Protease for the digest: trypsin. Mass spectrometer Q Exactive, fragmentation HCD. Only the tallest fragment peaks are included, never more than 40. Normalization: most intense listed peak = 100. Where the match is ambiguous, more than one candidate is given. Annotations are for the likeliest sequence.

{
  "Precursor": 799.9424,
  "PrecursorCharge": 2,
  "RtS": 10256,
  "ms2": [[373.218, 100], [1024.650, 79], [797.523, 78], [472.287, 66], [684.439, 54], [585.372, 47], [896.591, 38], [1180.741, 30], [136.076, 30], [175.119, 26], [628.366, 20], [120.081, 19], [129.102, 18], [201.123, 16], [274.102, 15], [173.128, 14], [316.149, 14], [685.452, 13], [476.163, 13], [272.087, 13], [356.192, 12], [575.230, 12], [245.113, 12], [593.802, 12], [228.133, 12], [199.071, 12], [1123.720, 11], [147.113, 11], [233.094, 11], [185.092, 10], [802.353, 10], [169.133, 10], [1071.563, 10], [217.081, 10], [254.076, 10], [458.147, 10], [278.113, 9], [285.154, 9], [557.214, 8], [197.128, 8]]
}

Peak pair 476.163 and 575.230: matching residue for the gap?
The gap amounts to 99.067; the matching residue is valine (V) at residue mass 99.068.

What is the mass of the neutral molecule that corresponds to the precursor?
Mass (neutral) 1597.870 Da, computed as (m/z − 1.00728) × 2.

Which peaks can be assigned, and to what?
169.133	internal VP-CO
175.119	y(1)
197.128	internal VP
199.071	internal SE-H2O
217.081	internal SE
228.133	internal VQ
272.087	b(3)-H2O
274.102	internal SEG
285.154	internal GVQ
356.192	y(3)-NH3
373.218	y(3)
458.147	b(5)-H2O
472.287	y(4)
476.163	b(5)
557.214	b(6)-H2O
575.230	b(6)
585.372	y(5)
684.439	y(6)
797.523	y(7)
802.353	b(8)
896.591	y(8)
1024.650	y(9)
1123.720	y(10)
1180.741	y(11)

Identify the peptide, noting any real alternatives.
DSSEGVQVLVIVPTR - 99%

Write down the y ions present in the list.
y1, y3, y4, y5, y6, y7, y8, y9, y10 and y11.